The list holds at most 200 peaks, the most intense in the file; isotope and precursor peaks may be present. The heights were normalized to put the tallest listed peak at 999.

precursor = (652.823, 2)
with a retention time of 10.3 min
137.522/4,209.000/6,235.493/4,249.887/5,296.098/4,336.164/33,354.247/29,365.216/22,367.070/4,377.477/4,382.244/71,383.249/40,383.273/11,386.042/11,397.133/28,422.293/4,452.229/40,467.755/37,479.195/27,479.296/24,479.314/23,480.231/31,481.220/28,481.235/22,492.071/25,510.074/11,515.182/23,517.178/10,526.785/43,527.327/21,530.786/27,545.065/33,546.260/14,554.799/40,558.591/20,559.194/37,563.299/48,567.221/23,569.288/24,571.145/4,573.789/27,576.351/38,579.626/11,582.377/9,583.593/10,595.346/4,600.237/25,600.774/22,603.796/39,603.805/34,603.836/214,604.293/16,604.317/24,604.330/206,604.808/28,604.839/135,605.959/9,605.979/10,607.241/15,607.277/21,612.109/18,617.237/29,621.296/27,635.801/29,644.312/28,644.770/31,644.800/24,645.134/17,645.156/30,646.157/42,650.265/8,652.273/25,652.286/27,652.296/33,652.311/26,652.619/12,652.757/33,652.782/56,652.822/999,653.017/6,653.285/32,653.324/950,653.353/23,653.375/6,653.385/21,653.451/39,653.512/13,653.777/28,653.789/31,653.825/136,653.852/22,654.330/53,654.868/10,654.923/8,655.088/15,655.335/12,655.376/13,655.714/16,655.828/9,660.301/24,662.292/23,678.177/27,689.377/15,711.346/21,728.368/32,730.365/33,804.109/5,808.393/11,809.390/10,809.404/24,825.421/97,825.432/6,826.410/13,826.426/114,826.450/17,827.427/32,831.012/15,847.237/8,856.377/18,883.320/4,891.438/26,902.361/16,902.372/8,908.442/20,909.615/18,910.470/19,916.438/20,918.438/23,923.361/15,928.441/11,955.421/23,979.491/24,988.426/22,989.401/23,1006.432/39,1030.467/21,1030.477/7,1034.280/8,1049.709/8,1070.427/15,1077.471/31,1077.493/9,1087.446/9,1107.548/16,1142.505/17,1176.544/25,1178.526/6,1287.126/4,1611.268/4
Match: KVAT(ph)PPNQNQK (0.99)
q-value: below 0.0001; From protein: Transmembrane protein 214 (TMEM214, Q6NUQ4); Organism: Homo sapiens; Neutral mass: 1303.631 Da; Residues whose order the peaks leave open: P6-Q8, Q10-K11
Identified fragments: 652.822 prec^2+ | 653.324 prec^2+ M+1 | 603.836 prec-98^2+ | 825.421 y7 | 382.244 b4-98 | 383.249 b4-98 M+1 | 452.229 a4 | 1006.432 y8 | 576.351 b6-98 | 728.368 y6 | 480.231 b4 | 1077.471 y9 | 644.312 prec-17^2+ | 530.786 b10-98^2+ | 1176.544 y10 | 979.491 y9-98 | 479.296 b5-98 | 989.401 y8-17 | 988.426 y8-18 | 1030.467 b9 | 711.346 y6-17 | 908.442 y8-98 | 916.438 b8 | 808.393 y7-17 | 809.390 y7-17 M+1

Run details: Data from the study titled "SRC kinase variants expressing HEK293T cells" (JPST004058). The origin of the sample is Homo sapiens. Sample details: strain: HEK293T; material: cell lysate; extract: TiO2 phosphopeptide enrichment. Enzyme used for proteolysis: trypsin.